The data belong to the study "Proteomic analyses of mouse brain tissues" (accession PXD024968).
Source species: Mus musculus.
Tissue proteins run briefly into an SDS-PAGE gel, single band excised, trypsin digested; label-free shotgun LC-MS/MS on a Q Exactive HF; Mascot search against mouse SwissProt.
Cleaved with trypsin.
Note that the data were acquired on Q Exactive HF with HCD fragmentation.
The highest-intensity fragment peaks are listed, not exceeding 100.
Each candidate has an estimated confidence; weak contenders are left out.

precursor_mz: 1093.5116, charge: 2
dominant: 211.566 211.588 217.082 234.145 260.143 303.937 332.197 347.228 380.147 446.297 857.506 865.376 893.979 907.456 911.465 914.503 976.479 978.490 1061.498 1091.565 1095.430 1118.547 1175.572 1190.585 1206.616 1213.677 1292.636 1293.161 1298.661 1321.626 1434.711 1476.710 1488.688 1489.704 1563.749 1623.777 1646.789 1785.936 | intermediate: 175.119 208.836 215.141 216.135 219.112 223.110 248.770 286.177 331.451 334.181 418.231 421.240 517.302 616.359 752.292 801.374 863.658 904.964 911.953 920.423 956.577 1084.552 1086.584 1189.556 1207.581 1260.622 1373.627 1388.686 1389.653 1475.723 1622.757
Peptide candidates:
* SEM[Oxidation]KMEIDDLASNMEVISK | possible
* SEMKM[Oxidation]EIDDLASNMEVISK | possible
Too few site-determining ions to place the modification firmly.
From protein: Myosin-1 (Myh1, Q5SX40)
Position in protein: 1229-1247
Protein's organism: Mus musculus
Peak identities for the first candidate: y2-H2O 216.135; b2 217.082; y2 234.145; y3 347.228; y4 446.297; b6 752.292; b7-CH4SO 801.374; b7 865.376; y8 907.456; y16^2 911.953; y9 978.490; p-CH4SO^2 1061.498; y10 1091.565; b9 1095.430; y12 1321.626; y13 1434.711; y14 1563.749